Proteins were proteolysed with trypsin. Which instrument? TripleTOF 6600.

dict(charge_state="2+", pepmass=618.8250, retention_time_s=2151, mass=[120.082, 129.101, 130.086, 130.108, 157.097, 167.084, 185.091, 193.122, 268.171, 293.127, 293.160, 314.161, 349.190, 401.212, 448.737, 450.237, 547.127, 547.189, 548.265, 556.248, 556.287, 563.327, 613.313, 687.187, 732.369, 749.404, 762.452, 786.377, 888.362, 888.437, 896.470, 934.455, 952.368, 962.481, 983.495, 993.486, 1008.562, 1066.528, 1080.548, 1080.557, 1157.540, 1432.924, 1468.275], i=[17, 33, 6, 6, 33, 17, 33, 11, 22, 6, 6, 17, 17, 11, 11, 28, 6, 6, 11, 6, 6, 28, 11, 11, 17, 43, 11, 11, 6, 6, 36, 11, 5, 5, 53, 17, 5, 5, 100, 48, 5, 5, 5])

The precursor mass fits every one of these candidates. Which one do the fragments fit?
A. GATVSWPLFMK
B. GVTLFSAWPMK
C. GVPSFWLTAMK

The peptide is GVPSFWLTAMK (C).

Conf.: secure
Assigned peaks: y3 349.190, y4 450.237, y5 563.327, y6 749.404, y7 896.470, y7++ 448.737, y8 983.495, y9 1080.557, b2 157.097, y1-NH3 130.086, y6-NH3 732.369, a2 129.101, internal-PS 185.091, imm. F 120.082